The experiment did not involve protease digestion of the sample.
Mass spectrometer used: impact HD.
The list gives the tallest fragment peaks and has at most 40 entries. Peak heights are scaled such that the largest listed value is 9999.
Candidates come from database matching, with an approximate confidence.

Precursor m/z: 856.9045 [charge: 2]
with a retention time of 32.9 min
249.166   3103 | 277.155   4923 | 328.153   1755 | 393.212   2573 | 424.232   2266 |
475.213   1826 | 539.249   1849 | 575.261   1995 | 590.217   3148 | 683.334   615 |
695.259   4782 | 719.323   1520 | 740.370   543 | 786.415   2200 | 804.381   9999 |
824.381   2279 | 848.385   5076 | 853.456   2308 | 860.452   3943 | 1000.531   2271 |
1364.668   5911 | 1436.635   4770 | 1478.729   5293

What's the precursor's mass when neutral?
Evaluating 2 × (m/z − 1.00728) gives 1711.794 Da.

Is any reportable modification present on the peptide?
No, nothing to report.

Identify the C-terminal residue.
Serine, S.

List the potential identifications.
YLFDKHTLGSSDNES
How sure: 99%
Other possibilities: none

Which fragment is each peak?
249.166 a2; 277.155 b2; 424.232 b3; 539.249 b4; 695.259 y7; 786.415 b6-H2O; 804.381 b6; 848.385 prec-NH3 2+; 1000.531 b8-H2O; 1364.668 b12; 1436.635 y13; 1478.729 b13

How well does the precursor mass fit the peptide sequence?
The expected m/z is 856.8917, making the error +14.9 ppm.